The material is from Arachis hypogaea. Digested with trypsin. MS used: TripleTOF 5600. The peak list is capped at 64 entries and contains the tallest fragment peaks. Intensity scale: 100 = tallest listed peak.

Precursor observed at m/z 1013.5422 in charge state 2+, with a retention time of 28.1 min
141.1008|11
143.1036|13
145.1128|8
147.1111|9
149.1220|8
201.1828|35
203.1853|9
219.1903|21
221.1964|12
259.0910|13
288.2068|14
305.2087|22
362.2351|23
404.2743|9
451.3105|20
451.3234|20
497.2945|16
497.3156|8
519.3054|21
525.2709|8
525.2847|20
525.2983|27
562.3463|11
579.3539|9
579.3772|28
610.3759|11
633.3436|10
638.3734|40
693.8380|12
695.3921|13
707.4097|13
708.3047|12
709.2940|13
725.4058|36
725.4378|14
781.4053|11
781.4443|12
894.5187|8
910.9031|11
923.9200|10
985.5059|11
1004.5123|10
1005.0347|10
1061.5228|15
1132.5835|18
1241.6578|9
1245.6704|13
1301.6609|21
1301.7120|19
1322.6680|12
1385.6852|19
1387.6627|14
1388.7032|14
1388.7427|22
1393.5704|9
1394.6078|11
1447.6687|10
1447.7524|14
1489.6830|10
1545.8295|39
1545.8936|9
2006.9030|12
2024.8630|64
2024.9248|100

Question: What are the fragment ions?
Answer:
- 451.3234: y(1)
- 579.3772: y(2)
- 781.4443: y(4)
- 894.5187: y(5)
- 1301.7120: y(8)
- 1388.7427: y(9)
- 362.2351: b(1)
- 525.2983: b(2)
- 638.3734: b(3)
- 725.4058: b(4)
- 1132.5835: b(7)
- 1245.6704: b(8)
- 1447.7524: b(10)
- 562.3463: y(2)-17
- 707.4097: b(4)-18
- 497.2945: a(2)
- 610.3759: a(3)
- 1005.0347: precursor-17^2

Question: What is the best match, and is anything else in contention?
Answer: (itraq8)-GYISPYFISDQK(itraq8), secure

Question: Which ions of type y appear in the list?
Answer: y1, y2, y4, y5, y8 and y9.

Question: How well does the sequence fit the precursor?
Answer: From the calculated m/z, 1013.5589, an error of -16.5 ppm follows.

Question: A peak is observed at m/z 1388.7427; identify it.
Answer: The annotation at m/z 1388.7427 is y(9), which stands for the last 9 residues (SPYFISDQK), charge 1+.

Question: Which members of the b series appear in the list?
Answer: b1, b2, b3, b4, b7, b8 and b10.